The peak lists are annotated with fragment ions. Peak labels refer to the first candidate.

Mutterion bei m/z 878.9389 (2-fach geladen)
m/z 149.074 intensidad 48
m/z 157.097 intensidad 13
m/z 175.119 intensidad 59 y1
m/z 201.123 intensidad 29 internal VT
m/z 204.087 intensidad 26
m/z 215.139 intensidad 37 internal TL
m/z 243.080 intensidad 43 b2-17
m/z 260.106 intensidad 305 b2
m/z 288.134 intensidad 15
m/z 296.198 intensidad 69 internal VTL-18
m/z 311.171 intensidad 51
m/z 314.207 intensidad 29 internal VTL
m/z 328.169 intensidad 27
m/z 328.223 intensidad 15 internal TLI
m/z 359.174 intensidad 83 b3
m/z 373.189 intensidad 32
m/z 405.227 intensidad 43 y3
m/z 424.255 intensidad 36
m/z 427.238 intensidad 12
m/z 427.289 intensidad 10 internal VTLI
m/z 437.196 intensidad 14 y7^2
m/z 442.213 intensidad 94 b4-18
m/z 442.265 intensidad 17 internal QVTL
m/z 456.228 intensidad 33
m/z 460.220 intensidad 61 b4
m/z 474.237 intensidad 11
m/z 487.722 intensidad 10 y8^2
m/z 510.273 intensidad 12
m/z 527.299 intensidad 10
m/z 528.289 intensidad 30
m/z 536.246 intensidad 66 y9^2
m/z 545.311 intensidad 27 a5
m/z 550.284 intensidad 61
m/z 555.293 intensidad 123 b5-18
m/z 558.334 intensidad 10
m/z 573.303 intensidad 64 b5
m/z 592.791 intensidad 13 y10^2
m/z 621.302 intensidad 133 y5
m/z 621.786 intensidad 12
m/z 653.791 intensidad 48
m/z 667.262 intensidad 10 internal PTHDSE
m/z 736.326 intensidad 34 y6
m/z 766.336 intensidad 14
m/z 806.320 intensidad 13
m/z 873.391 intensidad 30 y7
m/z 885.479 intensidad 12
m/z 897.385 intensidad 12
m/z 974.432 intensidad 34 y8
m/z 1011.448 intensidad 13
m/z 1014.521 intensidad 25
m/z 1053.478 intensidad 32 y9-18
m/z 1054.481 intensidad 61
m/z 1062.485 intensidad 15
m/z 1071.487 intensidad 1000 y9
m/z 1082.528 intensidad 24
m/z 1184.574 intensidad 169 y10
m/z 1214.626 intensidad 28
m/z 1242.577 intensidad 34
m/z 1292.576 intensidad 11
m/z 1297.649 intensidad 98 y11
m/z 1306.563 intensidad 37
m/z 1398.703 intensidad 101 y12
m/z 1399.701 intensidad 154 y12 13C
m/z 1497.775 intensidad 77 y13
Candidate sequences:
#1 MQVTLIPTHDSEVMR - 99%
Mods: none
Monoisotopic mass: 1755.8648 Da
Matched intensity: 80%
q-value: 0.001
Taxon: Rattus norvegicus
Measured neutral mass: 1755.863 Da

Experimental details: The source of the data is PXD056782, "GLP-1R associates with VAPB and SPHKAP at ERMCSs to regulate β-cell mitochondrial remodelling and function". Taxon: Rattus norvegicus. Sample conditions: material: beta cell line (insulinoma cells); extract: anti-FLAG co-immunoprecipitate, on-bead tryptic digest. The peptides come from proteins digested with trypsin. Recorded with HCD fragmentation (instrument: Q Exactive).